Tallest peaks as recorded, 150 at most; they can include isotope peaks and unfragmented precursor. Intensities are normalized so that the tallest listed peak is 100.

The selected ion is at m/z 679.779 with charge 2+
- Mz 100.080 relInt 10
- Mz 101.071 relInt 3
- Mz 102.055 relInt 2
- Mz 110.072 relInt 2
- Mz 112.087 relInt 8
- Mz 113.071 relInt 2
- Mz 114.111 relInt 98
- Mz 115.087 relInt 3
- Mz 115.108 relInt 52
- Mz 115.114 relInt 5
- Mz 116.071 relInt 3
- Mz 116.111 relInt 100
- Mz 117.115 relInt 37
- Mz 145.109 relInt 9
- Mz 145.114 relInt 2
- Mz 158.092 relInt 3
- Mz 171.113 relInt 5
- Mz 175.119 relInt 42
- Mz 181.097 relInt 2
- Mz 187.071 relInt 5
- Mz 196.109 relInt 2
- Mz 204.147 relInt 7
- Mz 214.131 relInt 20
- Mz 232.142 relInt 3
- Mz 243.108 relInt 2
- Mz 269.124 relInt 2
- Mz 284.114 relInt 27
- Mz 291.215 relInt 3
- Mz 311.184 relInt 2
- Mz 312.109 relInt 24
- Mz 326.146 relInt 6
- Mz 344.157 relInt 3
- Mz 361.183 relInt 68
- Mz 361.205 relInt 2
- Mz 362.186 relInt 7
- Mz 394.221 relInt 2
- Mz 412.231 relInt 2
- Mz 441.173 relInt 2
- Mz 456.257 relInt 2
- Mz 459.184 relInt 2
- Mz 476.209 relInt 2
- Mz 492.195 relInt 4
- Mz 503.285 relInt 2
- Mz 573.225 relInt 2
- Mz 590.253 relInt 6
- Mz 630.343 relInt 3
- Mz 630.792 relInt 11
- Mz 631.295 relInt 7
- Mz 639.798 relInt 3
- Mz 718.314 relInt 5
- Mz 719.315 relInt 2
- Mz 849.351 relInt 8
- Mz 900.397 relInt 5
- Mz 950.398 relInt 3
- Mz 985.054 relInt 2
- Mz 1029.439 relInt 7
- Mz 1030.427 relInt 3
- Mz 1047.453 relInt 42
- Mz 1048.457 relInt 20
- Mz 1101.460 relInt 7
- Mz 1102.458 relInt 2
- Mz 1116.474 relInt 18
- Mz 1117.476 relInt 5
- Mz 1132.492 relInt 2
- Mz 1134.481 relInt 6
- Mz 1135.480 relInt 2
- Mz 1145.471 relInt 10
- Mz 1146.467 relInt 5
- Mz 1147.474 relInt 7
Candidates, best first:
#1 (itraq4)-S(ph)PTMQNDGER, 99%
Mods: an iTRAQ 4-plex tag on the N-terminus and phosphorylation on S1
Chemical formula: C47[13C]3H84N16[15N]O23PS
Calculated monoisotopic mass: 1357.5455 Da
Share of listed intensity explained: 80%
Bonds covered: 8 of 9
Source protein: Solute carrier organic anion transporter family member 1A4 (Slco1a4, Q9EP96)
Protein positions: 657-666
Protein's organism: Mus musculus
Precursor neutral mass: 1357.543 Da
Order not shown by the fragments: G8-E9
Assignments:
- y1, 175.119
- y3, 361.183
- y4, 476.209
- y5, 590.253
- y6, 718.314
- y7, 849.351
- y8, 950.398
- y9, 1047.453
- b1, 312.109
- y1-NH3, 158.092
- y3-NH3, 344.157
- y4-NH3, 459.184
- y5-NH3, 573.225
- y9-H2O, 1029.439
- y9-NH3, 1030.427
- b2-H3PO4, 311.184
- b3-H3PO4, 412.231
- b3-H2O, 492.195
- b7-H3PO4, 900.397
- a1, 284.114
- precursor-H3PO4 2+, 630.792
- internal GE, 187.071
- internal QN, 243.108
- immonium Q, 101.071
- immonium E, 102.055
- immonium R-NH3, 112.087
- intact tag, 145.109
- reporter ion, 114.111
- reporter ion, 115.108
- reporter ion, 115.114
- reporter ion, 116.111
- reporter ion, 117.115
- y3 isotope, 362.186
- precursor-H3PO4 2+ isotope, 631.295
- y6 isotope, 719.315
- y9 isotope, 1048.457

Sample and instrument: Organism: Mus musculus. The sample: material: primary astrocytes; extract: singly phosphorylated peptides; fraction: 2. Proteolytic enzyme: trypsin. These spectra were measured on Q Exactive.